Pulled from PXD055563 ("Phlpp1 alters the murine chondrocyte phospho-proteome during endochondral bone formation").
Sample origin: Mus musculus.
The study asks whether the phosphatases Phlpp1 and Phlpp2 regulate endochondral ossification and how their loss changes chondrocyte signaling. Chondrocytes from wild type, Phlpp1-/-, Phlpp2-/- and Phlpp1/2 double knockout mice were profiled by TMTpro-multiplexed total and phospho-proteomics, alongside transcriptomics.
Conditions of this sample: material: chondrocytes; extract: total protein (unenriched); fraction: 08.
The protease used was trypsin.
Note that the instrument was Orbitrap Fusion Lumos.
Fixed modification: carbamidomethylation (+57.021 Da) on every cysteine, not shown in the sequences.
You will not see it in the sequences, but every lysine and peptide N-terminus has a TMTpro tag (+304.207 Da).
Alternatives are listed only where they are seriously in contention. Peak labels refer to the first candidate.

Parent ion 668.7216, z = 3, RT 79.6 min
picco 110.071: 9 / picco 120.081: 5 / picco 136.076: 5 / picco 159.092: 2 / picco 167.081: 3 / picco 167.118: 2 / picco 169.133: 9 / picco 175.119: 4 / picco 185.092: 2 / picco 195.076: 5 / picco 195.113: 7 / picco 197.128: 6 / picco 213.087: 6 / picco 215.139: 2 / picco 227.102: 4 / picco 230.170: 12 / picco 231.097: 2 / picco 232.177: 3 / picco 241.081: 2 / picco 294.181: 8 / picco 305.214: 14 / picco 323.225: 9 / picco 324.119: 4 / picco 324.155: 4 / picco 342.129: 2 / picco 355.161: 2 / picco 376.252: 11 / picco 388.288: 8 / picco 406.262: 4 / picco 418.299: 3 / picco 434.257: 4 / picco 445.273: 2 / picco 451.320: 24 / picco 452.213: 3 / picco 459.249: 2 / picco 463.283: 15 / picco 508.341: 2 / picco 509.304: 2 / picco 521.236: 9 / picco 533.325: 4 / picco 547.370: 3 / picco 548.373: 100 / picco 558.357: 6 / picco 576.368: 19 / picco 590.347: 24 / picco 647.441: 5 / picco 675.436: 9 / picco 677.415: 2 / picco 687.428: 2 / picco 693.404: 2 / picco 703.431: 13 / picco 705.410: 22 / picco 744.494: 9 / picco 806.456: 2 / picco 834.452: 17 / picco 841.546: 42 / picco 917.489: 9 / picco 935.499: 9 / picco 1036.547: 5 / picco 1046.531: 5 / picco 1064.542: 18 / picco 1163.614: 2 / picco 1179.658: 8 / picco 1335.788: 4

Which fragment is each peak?
y1 (451.320), y2 (548.373), y3 (647.441), y4 (744.494), y5 (841.546), b1 (376.252), b2 (463.283), b3 (576.368), b4 (705.410), b5 (834.452), b6 (935.499), b7 (1064.542), b8 (1163.614), b2-H2O (445.273), b3-H2O (558.357), b6-H2O (917.489), b7-H2O (1046.531), a4 (677.415), a5 (806.456), a7 (1036.547), int(PP-CO) (167.118), int(VP-CO) (169.133), int(PP) (195.113), int(VP) (197.128), int(ET-H2O) (213.087), int(ET) (231.097), int(VPP) (294.181), whole tag (305.214)

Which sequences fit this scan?
ASIEETEVPPVPK 99%

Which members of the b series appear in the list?
b1, b2, b3, b4, b5, b6, b7 and b8.